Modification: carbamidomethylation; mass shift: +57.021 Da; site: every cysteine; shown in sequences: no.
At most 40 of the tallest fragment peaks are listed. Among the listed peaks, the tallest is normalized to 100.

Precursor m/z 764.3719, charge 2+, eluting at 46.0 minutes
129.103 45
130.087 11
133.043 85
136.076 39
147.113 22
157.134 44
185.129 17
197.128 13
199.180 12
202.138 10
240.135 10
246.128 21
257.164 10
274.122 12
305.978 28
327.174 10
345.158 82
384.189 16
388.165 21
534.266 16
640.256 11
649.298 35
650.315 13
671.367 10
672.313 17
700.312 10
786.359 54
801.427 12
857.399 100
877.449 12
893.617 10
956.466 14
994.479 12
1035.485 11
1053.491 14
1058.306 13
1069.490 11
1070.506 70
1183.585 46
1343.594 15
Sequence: ALCLNVAHDCNLK [confident]
PTMs: only the fixed ones
Chemical formula: C63H106N20O20S2
Calculated monoisotopic mass: 1526.7334 Da
Error: -2.7 ppm
Explained intensity: 74%
Cleavages seen: 9 of 12
Neutral mass: 1526.729 Da
Order not fixed by the main ion series: A1-L2, C10-L12
Fragment ions:
129.103 45 y1-18
130.087 11 y1-17
133.043 85 immonium C(cam)
136.076 39 unassigned
147.113 22 y1
157.134 44 a2
185.129 17 b2
197.128 13 unassigned
199.180 12 unassigned
202.138 10 unassigned
240.135 10 unassigned
246.128 21 internal LC-28
257.164 10 unassigned
274.122 12 internal LC
305.978 28 unassigned
327.174 10 unassigned
345.158 82 b3
384.189 16 unassigned
388.165 21 internal CLN
534.266 16 y4
640.256 11 unassigned
649.298 35 y5
650.315 13 unassigned
671.367 10 b6
672.313 17 y11^2
700.312 10 unassigned
786.359 54 y6
801.427 12 unassigned
857.399 100 y7
877.449 12 unassigned
893.617 10 unassigned
956.466 14 y8
994.479 12 b9
1035.485 11 unassigned
1053.491 14 y9-17
1058.306 13 unassigned
1069.490 11 unassigned
1070.506 70 y9
1183.585 46 y10
1343.594 15 unassigned

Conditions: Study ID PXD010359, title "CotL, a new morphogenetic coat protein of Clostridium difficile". Organism(s): Clostridioides difficile 630. Conditions of this sample: strain: 630; material: spores; extract: total spore proteins, urea 8 M. Digestion protease: trypsin. Mass spectrometer: Q Exactive HF. Fragmentation method: HCD.